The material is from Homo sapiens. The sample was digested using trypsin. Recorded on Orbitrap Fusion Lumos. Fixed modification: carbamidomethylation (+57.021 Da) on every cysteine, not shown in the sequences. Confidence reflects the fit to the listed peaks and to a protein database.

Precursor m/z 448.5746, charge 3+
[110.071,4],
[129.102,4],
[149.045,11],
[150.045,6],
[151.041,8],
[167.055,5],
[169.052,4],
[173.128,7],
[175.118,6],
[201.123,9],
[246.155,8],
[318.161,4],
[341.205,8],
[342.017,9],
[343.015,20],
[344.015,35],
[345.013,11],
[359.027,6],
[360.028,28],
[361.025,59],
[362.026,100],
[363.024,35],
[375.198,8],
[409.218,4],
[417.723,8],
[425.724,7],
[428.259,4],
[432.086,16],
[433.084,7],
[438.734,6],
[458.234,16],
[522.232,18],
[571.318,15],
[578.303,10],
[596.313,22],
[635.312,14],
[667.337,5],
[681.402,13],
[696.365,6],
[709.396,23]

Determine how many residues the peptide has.
Its length is 12 residues.

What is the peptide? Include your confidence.
APRPSSILM[Oxidation]EAR
Chance of being right: 0.99

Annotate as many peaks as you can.
175.118 (y1), 246.155 (y2), 375.198 (y3), 522.232 (y4), 635.312 (y5), 318.161 (y5^2), 596.313 (b6), 709.396 (b7), 458.234 (y4-CH4SO), 571.318 (y5-CH4SO), 409.218 (y7-H2O^2), 578.303 (b6-H2O), 681.402 (a7)

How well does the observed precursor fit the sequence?
That is an error of -0.6 ppm, since the calculated m/z is 448.5748.

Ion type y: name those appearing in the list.
y1, y2, y3, y4 and y5.

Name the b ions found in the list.
b6 and b7.

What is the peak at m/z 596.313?
The identity of the m/z 596.313 peak is b6: the first 6 residues (APRPSS), charge 1+.